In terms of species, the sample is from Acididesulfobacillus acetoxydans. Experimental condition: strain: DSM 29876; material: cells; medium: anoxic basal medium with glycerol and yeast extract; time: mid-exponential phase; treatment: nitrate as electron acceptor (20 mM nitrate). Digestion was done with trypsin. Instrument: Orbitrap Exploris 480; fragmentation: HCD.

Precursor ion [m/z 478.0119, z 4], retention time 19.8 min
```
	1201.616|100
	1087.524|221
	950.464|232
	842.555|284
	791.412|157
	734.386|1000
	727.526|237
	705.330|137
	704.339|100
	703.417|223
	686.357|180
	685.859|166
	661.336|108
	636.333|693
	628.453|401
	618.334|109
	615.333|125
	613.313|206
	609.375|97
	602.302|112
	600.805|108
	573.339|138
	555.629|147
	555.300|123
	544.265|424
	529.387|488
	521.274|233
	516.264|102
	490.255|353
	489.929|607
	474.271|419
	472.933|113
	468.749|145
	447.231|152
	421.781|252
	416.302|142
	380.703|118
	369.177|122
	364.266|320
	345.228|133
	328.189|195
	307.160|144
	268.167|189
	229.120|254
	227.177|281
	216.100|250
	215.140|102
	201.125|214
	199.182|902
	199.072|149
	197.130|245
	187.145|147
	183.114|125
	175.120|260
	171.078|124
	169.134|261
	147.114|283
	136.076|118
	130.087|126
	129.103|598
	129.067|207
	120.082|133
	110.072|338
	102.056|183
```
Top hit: LLTNPVALHGDEKGW[Dioxidation]VK (85%)
Modified residues: dioxidation on W15 | Elemental formula: C86H137N23O26 | Share of listed intensity explained: 53% | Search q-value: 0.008 | Protein match: Ferredoxin-NADP+ reductase (DEACI_2509, A0A8S0VXP4) | Protein's organism: Acididesulfobacillus acetoxydans | Observed mass: 1908.018 Da | Order not fixed by the main ion series: D11-K13, G14-V16
Labelled peaks:
ion	m/z
imm. E	102.06
imm. H	110.07
y1-H2O	129.10
y1-NH3	130.09
y1	147.11
internal PV-CO	169.13
internal LT-CO	187.15
internal PV	197.13
a2	199.18
internal LT	215.14
internal TN	216.10
b2	227.18
internal PVA	268.17
y6-H2O 2+	380.70
y7 2+	447.23
y13 3+	489.93
y4	521.27
y9 2+	544.27
y10 2+	600.81
y11 2+	636.33
y12 2+	685.86
y12 2+ M+1	686.36
y13 2+	734.39
y14 2+	791.41
y8	950.46
y9	1087.52